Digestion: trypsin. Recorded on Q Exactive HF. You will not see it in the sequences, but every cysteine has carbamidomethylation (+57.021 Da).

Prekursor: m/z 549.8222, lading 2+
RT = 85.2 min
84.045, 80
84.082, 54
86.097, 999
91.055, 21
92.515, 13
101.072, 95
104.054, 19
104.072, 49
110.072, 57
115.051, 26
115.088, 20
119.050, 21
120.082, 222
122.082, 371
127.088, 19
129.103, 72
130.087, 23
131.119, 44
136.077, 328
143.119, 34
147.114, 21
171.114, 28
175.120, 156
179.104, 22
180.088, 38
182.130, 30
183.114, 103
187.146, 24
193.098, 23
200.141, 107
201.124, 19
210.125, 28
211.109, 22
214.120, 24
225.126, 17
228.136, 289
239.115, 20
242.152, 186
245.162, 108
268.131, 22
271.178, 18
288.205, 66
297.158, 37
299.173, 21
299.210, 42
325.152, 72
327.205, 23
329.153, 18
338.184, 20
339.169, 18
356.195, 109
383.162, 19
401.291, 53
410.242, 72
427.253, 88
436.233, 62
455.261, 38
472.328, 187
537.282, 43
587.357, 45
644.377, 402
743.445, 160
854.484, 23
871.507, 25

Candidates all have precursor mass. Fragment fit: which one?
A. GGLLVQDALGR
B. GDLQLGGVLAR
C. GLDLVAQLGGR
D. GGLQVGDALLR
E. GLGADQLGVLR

GGLQVGDALLR, option D.

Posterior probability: 99%
Assigned peaks: Imm-Q-NH3 = 84.045 | Imm-L/I = 86.097 | Imm-Q = 101.072 | b2 = 115.051 | int GL-CO = 143.119 | int GL = 171.114 | y1 = 175.120 | a3 = 200.141 | b3-H2O = 210.125 | b3 = 228.136 | int LQ = 242.152 | y2-NH3 = 271.178 | y2 = 288.205 | int GLQ = 299.173 | b4-H2O = 338.184 | b4-NH3 = 339.169 | b4 = 356.195 | y3 = 401.291 | y8-H2O++ = 427.253 | b5 = 455.261 | y4 = 472.328 | y5 = 587.357 | y6 = 644.377 | y7 = 743.445 | y8-NH3 = 854.484 | y8 = 871.507